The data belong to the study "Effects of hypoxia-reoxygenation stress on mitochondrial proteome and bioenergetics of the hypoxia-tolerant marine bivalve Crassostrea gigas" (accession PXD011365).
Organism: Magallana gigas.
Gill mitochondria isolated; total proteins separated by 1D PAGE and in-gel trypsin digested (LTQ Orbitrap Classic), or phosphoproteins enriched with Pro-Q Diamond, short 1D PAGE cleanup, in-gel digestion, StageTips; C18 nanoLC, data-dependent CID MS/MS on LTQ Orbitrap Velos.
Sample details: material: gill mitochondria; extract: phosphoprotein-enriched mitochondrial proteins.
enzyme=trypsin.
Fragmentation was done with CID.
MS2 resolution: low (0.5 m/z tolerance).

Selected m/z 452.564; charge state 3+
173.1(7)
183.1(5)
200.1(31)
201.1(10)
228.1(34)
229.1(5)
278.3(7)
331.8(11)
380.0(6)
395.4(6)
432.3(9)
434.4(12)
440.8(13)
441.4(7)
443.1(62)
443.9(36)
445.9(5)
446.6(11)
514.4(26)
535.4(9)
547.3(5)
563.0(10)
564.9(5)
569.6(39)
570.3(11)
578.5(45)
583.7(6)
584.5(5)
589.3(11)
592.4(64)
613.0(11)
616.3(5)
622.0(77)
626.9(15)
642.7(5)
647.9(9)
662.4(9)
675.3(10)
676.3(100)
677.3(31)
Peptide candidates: {"ISQIEDDTHVAK": "98%"}
Molecular formula: C57H94N16O22; Monoisotopic mass: 1354.6729 Da; Matched intensity: 28%; Cleavages seen: 4 of 11; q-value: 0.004; Stretches of unproven order: I4-D7, T8-K12
Annotation:
* 278.3 = y5++
* 514.4 = y9++
* 578.5 = y10++
* 622.0 = y11++
* 200.1 = y2-H2O
* 613.0 = y11-H2O++
* 183.1 = b2-H2O
* 173.1 = a2
* 446.6 = prec-H2O+++